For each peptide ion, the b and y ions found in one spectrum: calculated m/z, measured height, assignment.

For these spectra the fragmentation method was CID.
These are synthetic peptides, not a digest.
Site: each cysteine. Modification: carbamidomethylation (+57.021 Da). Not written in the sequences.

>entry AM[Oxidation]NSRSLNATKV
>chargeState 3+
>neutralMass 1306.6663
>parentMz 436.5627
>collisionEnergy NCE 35
m/z | height | Annotation
174.1181 | 1 | y(3)^2
209.6366 | 1 | y(4)^2
219.0798 | 9 | b(2)
246.1812 | 2 | y(2)
266.6581 | 3 | y(5)^2
288.6316 | 2 | b(5)^2
323.2001 | 2 | y(6)^2
332.1476 | 2 | b(6)^2
333.1227 | 2 | b(3)
347.2289 | 5 | y(3)
388.6896 | 8 | b(7)^2
418.2660 | 11 | y(4)
420.1548 | 1 | b(4)
444.7667 | 3 | y(8)^2
445.7111 | 3 | b(8)^2
481.2296 | 2 | b(9)^2
488.2827 | 11 | y(9)^2
531.7535 | 2 | b(10)^2
532.3090 | 29 | y(5)
545.3042 | 100 | y(10)^2
576.2559 | 1 | b(5)
595.8010 | 4 | b(11)^2
618.8219 | 7 | y(11)^2
645.3930 | 1 | y(6)
663.2879 | 2 | b(6)
732.4250 | 1 | y(7)
776.3719 | 2 | b(7)
888.5261 | 1 | y(8)
890.4149 | 1 | b(8)
961.4520 | 1 | b(9)
1062.4996 | 1 | b(10)

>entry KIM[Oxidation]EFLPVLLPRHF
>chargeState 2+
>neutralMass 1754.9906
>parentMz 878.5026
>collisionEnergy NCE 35
m/z | height | Annotation
303.1452 | 4 | y(2)
389.2217 | 2 | b(3)
438.2384 | 1 | b(7)^2
441.2714 | 2 | y(7)^2
459.2463 | 5 | y(3)
518.2643 | 7 | b(4)
544.3146 | 2 | b(9)^2
546.3398 | 2 | y(9)^2
556.2991 | 41 | y(4)
649.3831 | 5 | b(11)^2
665.3327 | 9 | b(5)
669.3831 | 27 | y(5)
684.3953 | 5 | y(11)^2
727.4336 | 8 | b(12)^2
757.9130 | 8 | y(12)^2
778.4167 | 35 | b(6)
782.4672 | 29 | y(6)
795.9631 | 88 | b(13)^2
814.4551 | 20 | y(13)^2
881.5356 | 1 | y(7)
974.5380 | 12 | b(8)
978.5883 | 100 | y(8)
1087.6221 | 11 | b(9)
1091.6724 | 22 | y(9)
1200.7061 | 22 | b(10)
1238.7408 | 11 | y(10)
1297.7588 | 2 | b(11)
1367.7834 | 7 | y(11)
1453.8600 | 2 | b(12)
1514.8188 | 3 | y(12)
1590.9188 | 1 | b(13)
1627.9028 | 1 | y(13)

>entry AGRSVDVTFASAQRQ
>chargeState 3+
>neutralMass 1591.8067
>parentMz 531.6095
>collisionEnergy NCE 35
m/z | height | Annotation
147.0764 | 1 | y(1)
152.0924 | 1 | y(2)^2
216.1217 | 1 | y(3)^2
236.1373 | 1 | b(5)^2
251.6402 | 1 | y(4)^2
285.1670 | 1 | b(3)
293.6508 | 1 | b(6)^2
295.1562 | 5 | y(5)^2
303.1775 | 7 | y(2)
330.6748 | 5 | y(6)^2
343.1850 | 1 | b(7)^2
372.1990 | 1 | b(4)
393.7089 | 6 | b(8)^2
404.2090 | 9 | y(7)^2
431.2361 | 17 | y(3)
454.7329 | 5 | y(8)^2
467.2431 | 19 | b(9)^2
471.2674 | 2 | b(5)
502.2732 | 100 | y(4)
502.7616 | 100 | b(10)^2
504.2671 | 4 | y(9)^2
546.2776 | 35 | b(11)^2
561.7805 | 1 | y(10)^2
581.7962 | 11 | b(12)^2
586.2944 | 3 | b(6)
589.3052 | 56 | y(5)
611.3148 | 1 | y(11)^2
645.8255 | 6 | b(13)^2
654.8307 | 1 | y(12)^2
660.3423 | 21 | y(6)
685.3628 | 6 | b(7)
723.8760 | 59 | b(14)^2
761.3920 | 1 | y(14)^2
786.4105 | 11 | b(8)
807.4108 | 3 | y(7)
908.4584 | 1 | y(8)
933.4789 | 5 | b(9)
1004.5160 | 2 | b(10)
1007.5269 | 1 | y(9)
1091.5480 | 1 | b(11)
1162.5851 | 1 | b(12)
1308.6543 | 1 | y(12)

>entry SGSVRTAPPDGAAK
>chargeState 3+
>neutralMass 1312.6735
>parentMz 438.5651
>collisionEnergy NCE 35
m/z | height | Annotation
145.0608 | 4 | b(2)
145.0972 | 4 | y(3)^2
147.1128 | 1 | y(1)
218.1499 | 1 | y(2)
231.1214 | 1 | y(5)^2
232.0928 | 1 | b(3)
244.1348 | 1 | b(5)^2
279.6477 | 1 | y(6)^2
289.1870 | 1 | y(3)
328.1741 | 100 | y(7)^2
330.1772 | 43 | b(7)^2
331.1612 | 15 | b(4)
346.2085 | 3 | y(4)
363.6927 | 2 | y(8)^2
378.7036 | 23 | b(8)^2
414.2165 | 2 | y(9)^2
427.2299 | 25 | b(9)^2
461.2354 | 3 | y(5)
487.2623 | 8 | b(5)
492.2671 | 6 | y(10)^2
513.2542 | 1 | b(11)^2
541.8013 | 6 | y(11)^2
548.7727 | 1 | b(12)^2
558.2882 | 28 | y(6)
584.2913 | 2 | b(13)^2
585.3173 | 35 | y(12)^2
588.3100 | 1 | b(6)
613.8280 | 7 | y(13)^2
655.3409 | 59 | y(7)
659.3471 | 32 | b(7)
726.3781 | 1 | y(8)
756.3999 | 1 | b(8)
827.4258 | 1 | y(9)
983.5269 | 1 | y(10)
1096.5382 | 1 | b(12)

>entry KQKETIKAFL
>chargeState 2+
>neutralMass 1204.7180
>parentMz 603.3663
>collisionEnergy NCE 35
m/z | height | Annotation
257.1608 | 5 | b(2)
279.1703 | 24 | y(2)
296.1969 | 1 | y(5)^2
308.1767 | 1 | b(5)^2
350.2074 | 2 | y(3)
385.2558 | 7 | b(3)
411.2420 | 2 | y(7)^2
428.7662 | 10 | b(7)^2
464.2847 | 22 | b(8)^2
475.2895 | 3 | y(8)^2
478.3024 | 11 | y(4)
514.2984 | 8 | b(4)
537.8190 | 100 | b(9)^2
539.3188 | 25 | y(9)^2
591.3865 | 5 | y(5)
615.3461 | 3 | b(5)
692.4341 | 8 | y(6)
728.4301 | 12 | b(6)
821.4767 | 7 | y(7)
856.5251 | 16 | b(7)
927.5622 | 22 | b(8)
949.5717 | 17 | y(8)
1074.6306 | 1 | b(9)
1077.6302 | 6 | y(9)

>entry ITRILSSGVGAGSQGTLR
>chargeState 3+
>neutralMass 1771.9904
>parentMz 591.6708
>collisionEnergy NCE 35
m/z | height | Annotation
175.1190 | 3 | y(1)
186.1237 | 1 | b(3)^2
195.1290 | 1 | y(3)^2
215.1390 | 1 | b(2)
288.2030 | 14 | y(2)
299.2078 | 1 | b(5)^2
331.1850 | 5 | y(6)^2
359.6957 | 5 | y(7)^2
371.2401 | 2 | b(3)
386.2398 | 9 | b(7)^2
389.2507 | 12 | y(3)
395.2143 | 11 | y(8)^2
414.7505 | 36 | b(8)^2
423.7250 | 44 | y(9)^2
446.2722 | 54 | y(4)
464.2847 | 34 | b(9)^2
473.2592 | 6 | y(10)^2
484.3242 | 3 | b(4)
492.7955 | 35 | b(10)^2
501.7700 | 3 | y(11)^2
528.3140 | 100 | b(11)^2
545.2860 | 4 | y(12)^2
556.8248 | 47 | b(12)^2
574.3307 | 38 | y(5)
597.4083 | 9 | b(5)
600.3408 | 6 | b(13)^2
645.3441 | 2 | y(14)^2
661.3628 | 35 | y(6)
664.3701 | 50 | b(14)^2
684.4403 | 7 | b(6)
692.8808 | 15 | b(15)^2
718.3842 | 93 | y(7)
743.4046 | 13 | b(16)^2
771.4723 | 13 | b(7)
779.9366 | 12 | y(16)^2
789.4213 | 16 | y(8)
799.9467 | 21 | b(17)^2
828.4938 | 27 | b(8)
830.4604 | 8 | y(17)^2
846.4428 | 36 | y(9)
927.5622 | 36 | b(9)
945.5112 | 1 | y(10)
984.5837 | 11 | b(10)
1002.5327 | 1 | y(11)
1055.6207 | 5 | b(11)
1112.6422 | 2 | b(12)
1176.5967 | 1 | y(13)
1199.6743 | 1 | b(13)
1485.8020 | 1 | b(16)

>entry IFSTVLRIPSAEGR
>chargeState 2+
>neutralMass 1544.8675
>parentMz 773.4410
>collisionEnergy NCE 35
m/z | height | Annotation
232.1404 | 32 | y(2)
261.1598 | 6 | b(2)
348.1918 | 2 | b(3)
361.1830 | 2 | y(3)
365.1981 | 3 | y(7)^2
409.2502 | 1 | b(7)^2
432.2201 | 4 | y(4)
443.2487 | 3 | y(8)^2
449.2395 | 2 | b(4)
499.7907 | 3 | y(9)^2
514.3186 | 2 | b(9)^2
519.2521 | 5 | y(5)
548.3079 | 7 | b(5)
549.3250 | 8 | y(10)^2
593.3531 | 1 | b(11)^2
599.8488 | 17 | y(11)^2
616.3049 | 84 | y(6)
643.3647 | 16 | y(12)^2
661.3920 | 3 | b(6)
686.3852 | 2 | b(13)^2
716.8990 | 14 | y(13)^2
729.3890 | 52 | y(7)
817.4930 | 39 | b(7)
885.4901 | 4 | y(8)
930.5771 | 31 | b(8)
998.5742 | 3 | y(9)
1027.6299 | 2 | b(9)
1097.6426 | 3 | y(10)
1114.6619 | 4 | b(10)
1185.6990 | 12 | b(11)
1198.6902 | 1 | y(11)
1285.7223 | 2 | y(12)
1314.7416 | 100 | b(12)
1371.7631 | 19 | b(13)

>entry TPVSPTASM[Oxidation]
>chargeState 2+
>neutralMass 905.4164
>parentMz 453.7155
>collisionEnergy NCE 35
m/z | height | Annotation
166.0532 | 66 | y(1)
199.1077 | 8 | b(2)
253.0853 | 98 | y(2)
298.1761 | 16 | b(3)
324.1224 | 27 | y(3)
385.2082 | 30 | b(4)
425.1701 | 30 | y(4)
482.2609 | 3 | b(5)
522.2228 | 35 | y(5)
583.3086 | 34 | b(6)
609.2549 | 19 | y(6)
654.3457 | 100 | b(7)
708.3232 | 3 | y(7)
741.3777 | 79 | b(8)
805.3760 | 1 | y(8)